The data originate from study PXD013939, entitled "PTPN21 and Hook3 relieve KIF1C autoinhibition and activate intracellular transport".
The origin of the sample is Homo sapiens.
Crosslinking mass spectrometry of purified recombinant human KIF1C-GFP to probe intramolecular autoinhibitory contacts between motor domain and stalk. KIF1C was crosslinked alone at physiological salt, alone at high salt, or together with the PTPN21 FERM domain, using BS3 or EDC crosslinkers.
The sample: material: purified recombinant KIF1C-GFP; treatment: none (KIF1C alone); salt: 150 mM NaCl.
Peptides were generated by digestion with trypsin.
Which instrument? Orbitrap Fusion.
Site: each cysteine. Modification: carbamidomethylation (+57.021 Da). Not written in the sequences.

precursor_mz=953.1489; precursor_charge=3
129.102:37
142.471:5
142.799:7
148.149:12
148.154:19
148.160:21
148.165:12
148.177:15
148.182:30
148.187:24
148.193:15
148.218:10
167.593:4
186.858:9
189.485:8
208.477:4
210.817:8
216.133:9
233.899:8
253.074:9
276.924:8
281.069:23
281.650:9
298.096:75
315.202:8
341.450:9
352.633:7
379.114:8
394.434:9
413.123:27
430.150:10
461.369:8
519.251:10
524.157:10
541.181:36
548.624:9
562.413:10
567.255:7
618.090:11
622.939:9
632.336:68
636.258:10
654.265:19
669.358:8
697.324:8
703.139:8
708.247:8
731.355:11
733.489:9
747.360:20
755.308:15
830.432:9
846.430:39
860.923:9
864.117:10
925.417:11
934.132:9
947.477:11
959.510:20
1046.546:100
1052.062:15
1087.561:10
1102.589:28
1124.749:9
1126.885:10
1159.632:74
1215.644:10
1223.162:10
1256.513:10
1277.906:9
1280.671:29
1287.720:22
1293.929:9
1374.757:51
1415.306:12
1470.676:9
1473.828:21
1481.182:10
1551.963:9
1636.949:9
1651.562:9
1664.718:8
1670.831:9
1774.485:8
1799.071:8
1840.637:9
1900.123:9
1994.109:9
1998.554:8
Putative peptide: CHDQLTGLDSEKVSKISLVDLAGSER
ID confidence: 99%
Mods: only the fixed ones
Molecular formula: C119H201N35O44S
Precursor error: -1.4 ppm
Bonds covered: 17 of 25
Source protein: Kinesin-like protein KIF1C (KIF1C, O43896)
Neutral mass: 2856.425 Da
Fragment ions: 1046.546: y10, 298.096: b2, 1159.632: y11, 632.336: y6, 1374.757: y13, 846.430: y8, 541.181: b4, 1280.671: y24(2+), 1102.589: y21(2+), 413.123: b3, 1287.720: y12, 1473.828: y14, 959.510: y9, 747.360: y7, 654.265: b5, 755.308: b6, 1052.062: y20(2+), 947.477: parent-NH3(3+), 925.417: b8, 519.251: y5, 524.157: b4-NH3, 1256.513: b11, 1223.162: y23(2+), 636.258: b5-H2O, 216.133: internal SK, 315.202: internal KVS